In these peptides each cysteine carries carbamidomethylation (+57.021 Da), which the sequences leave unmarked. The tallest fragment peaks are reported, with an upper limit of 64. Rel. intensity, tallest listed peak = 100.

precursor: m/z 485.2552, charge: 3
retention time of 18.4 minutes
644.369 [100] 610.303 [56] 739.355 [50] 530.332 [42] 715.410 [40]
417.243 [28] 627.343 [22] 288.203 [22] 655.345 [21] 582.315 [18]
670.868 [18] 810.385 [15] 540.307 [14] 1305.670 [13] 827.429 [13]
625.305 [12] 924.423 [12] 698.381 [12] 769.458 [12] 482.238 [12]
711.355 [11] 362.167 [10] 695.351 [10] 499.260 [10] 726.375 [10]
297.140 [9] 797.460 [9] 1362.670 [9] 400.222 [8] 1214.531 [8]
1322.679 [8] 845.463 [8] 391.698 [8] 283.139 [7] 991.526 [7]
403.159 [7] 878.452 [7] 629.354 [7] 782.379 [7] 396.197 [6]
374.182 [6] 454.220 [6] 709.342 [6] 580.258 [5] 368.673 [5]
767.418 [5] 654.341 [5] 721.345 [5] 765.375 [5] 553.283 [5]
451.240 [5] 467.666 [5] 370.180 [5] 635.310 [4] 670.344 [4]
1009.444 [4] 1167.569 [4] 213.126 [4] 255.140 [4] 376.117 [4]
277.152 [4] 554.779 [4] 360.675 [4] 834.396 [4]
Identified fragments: 288.203 -> y2, 417.243 -> y3, 530.332 -> y4, 644.369 -> y5, 715.410 -> y6, 482.238 -> b6, 610.303 -> b7, 739.355 -> b8, 370.180 -> b8++, 810.385 -> b9, 924.423 -> b10, 400.222 -> y3-NH3, 627.343 -> y5-NH3, 698.381 -> y6-NH3, 827.429 -> y7-NH3, 1322.679 -> y12-NH3, 297.140 -> b7-NH3++, 721.345 -> b8-H2O, 711.355 -> a8, 283.139 -> internal PGQ
Best candidate: GGGRPGQEANIEIR (99%)
Molecular formula: C59H100N22O21
Theoretical neutral mass: 1452.7433 Da
Explained intensity: 59%
Bonds covered: 7 of 13
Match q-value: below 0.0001
From protein: SusC-like TonB-dependent receptor (Fjoh_2020, A5FIC3)
Order taken from the database: G1-G6, I13-R14

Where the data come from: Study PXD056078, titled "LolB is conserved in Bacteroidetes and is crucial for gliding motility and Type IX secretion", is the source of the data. Species of origin: Flavobacterium johnsoniae. Proteins were digested with trypsin. Spectra from timsTOF Pro.